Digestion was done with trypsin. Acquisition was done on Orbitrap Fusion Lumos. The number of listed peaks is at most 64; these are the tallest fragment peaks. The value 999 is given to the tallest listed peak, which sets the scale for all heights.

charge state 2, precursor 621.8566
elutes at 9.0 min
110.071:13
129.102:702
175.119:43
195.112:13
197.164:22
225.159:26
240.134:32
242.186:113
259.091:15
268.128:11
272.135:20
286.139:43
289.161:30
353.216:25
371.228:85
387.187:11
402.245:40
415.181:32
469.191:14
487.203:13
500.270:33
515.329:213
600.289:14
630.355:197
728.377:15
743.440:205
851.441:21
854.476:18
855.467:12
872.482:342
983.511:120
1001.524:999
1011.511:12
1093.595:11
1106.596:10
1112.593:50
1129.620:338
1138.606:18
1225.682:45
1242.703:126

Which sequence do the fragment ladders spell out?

Precursor neutral mass is 1241.699 Da (m/z 621.8566, charge state 2+).

Series: y; read from: C-terminus; start: water plus a proton (19.018):
y1 175.119: +156.101 = R
y2 289.161: +114.042 = N
y3 402.245: +113.084 = L/I
y4 515.329: +113.084 = L/I
y5 630.355: +115.026 = D
y6 743.440: +113.085 = L/I
y7 872.482: +129.042 = E
y8 1001.524: +129.042 = E
y9 1129.620: +128.096 = K
How far from the last y ion to MH+? 113.09 = L/I

Reading from the N-terminal end, the b series starts at a proton (1.007):
b2 242.186: +241.179 = tentatively K + L/I, order unknown
b3 371.228: +129.042 = E
b4 500.270: +129.042 = E
b6 728.377: +228.107 = tentatively D + L/I, or E + V, or M + P, order unknown

For the matched peptide, LKEEIDLLNR, the calculated mass is 1241.698 Da. Telling L from I takes more than these masses.

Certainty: 0.99
Labelled peaks:
* 175.119 = y1
* 225.159 = b2-NH3
* 242.186 = b2
* 259.091 = int(EE)
* 272.135 = y2-NH3
* 289.161 = y2
* 353.216 = b3-H2O
* 371.228 = b3
* 387.187 = int(KEE)
* 402.245 = y3
* 487.203 = int(EEID)
* 500.270 = b4
* 515.329 = y4
* 630.355 = y5
* 728.377 = b6
* 743.440 = y6
* 854.476 = y7-H2O
* 872.482 = y7
* 983.511 = y8-H2O
* 1001.524 = y8
* 1112.593 = y9-NH3
* 1129.620 = y9
* 1242.703 = p